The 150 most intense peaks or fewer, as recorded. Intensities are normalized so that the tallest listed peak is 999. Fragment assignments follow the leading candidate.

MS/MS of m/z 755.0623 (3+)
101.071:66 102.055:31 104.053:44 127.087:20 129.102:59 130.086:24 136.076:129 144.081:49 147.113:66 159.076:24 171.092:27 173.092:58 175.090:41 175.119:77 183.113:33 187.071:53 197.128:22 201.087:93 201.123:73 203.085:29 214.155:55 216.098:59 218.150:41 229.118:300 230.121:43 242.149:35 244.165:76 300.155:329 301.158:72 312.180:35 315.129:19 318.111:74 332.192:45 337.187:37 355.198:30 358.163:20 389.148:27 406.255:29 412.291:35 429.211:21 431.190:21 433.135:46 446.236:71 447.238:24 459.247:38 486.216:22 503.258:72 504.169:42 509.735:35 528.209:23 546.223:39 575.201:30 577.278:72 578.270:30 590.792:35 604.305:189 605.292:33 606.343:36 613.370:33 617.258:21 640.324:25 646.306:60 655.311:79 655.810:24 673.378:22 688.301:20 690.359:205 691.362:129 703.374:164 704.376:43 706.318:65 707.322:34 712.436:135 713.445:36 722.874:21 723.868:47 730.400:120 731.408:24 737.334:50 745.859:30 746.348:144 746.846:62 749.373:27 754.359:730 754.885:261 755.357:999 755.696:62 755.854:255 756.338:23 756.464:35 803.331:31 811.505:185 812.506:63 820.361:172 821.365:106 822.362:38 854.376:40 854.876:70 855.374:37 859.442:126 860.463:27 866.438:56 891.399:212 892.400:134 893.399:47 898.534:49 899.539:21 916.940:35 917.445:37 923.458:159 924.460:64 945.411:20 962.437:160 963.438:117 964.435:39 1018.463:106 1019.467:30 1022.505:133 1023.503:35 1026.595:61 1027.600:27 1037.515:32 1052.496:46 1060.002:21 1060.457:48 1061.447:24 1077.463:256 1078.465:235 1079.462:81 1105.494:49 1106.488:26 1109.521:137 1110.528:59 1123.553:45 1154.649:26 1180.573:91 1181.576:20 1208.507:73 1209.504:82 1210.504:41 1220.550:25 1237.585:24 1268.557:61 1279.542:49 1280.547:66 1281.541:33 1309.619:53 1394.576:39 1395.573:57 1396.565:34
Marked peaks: 147.113 y1, 218.150 y2, 332.192 y3, 446.236 y4, 503.258 y5, 604.305 y6, 703.374 y7, 866.438 y8, 923.458 y9, 1052.496 y10, 1109.521 y11, 1237.585 y12, 412.291 b4, 613.370 b6, 712.436 b7, 811.505 b8, 406.255 b8 2+, 898.534 b9, 1026.595 b10, 1154.649 b11, 606.343 b12 2+, 129.102 y1-H2O, 130.086 y1-NH3, 201.123 y2-NH3, 429.211 y4-NH3, 1220.550 y12-NH3, 315.129 internal QGE, 101.071 imm. Q, 102.055 imm. E, 136.076 imm. Y, 447.238 y4 M+1, 704.376 y7 M+1, 713.445 b7 M+1, 812.506 b8 M+1, 899.539 b9 M+1, 924.460 y9 M+1, 1027.600 b10 M+1, 1110.528 y11 M+1
Proposed peptide: KGLISNVVSQQGEGYVTGNNAK 99%
Molecular formula: C96H159N29O34
Calculated mass: 2262.1604 Da
Precursor error: +2.1 ppm
Explained intensity: 21%
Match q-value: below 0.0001
Precursor neutral mass: 2262.165 Da

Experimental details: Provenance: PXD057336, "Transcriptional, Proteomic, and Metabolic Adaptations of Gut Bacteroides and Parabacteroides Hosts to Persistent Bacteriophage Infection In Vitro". The digesting enzyme was trypsin. Instrument: Orbitrap Exploris 480 (fragmentation by HCD).